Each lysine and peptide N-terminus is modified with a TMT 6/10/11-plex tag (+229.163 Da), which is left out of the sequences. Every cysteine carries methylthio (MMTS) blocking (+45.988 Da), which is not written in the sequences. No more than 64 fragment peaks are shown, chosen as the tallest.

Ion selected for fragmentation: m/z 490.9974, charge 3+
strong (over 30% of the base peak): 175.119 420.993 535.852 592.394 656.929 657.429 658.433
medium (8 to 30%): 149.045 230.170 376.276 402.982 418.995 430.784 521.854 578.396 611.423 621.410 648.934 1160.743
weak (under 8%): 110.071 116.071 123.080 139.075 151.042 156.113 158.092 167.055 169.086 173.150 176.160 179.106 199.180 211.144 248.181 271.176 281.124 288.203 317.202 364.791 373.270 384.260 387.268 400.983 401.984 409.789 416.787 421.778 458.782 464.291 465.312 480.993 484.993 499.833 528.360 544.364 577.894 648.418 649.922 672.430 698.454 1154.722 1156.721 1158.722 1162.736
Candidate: SVKSPLLIR (0.99)
Matched intensity: 37%; Cleavages seen: 7 of 8; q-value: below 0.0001; Organism: Mus musculus; Neutral mass: 1469.970 Da
Peak annotations:
158.092	y1-NH3
175.119	y1
230.170	whole tag
271.176	y2-NH3
288.203	y2
317.202	b1
384.260	y3-NH3
387.268	b3^2
421.778	b4-H2O^2
430.784	b4^2
484.993	prec-H2O^3
528.360	y7^2
535.852	b6^2
544.364	int(VKS)
577.894	y8^2
592.394	b7^2
611.423	y5
648.934	b8^2
698.454	y6

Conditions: In terms of species, the sample is from Mus musculus. Recorded for this sample: strain: C57BL/6J; material: quadriceps muscle; extract: TiO2 phosphopeptide enrichment (acetyl-lysine flow-through); sex: male; mixed groups: young, aged, aged + Corylin, pooled reference. The digestion used trypsin. The instrument used was Orbitrap Fusion Lumos.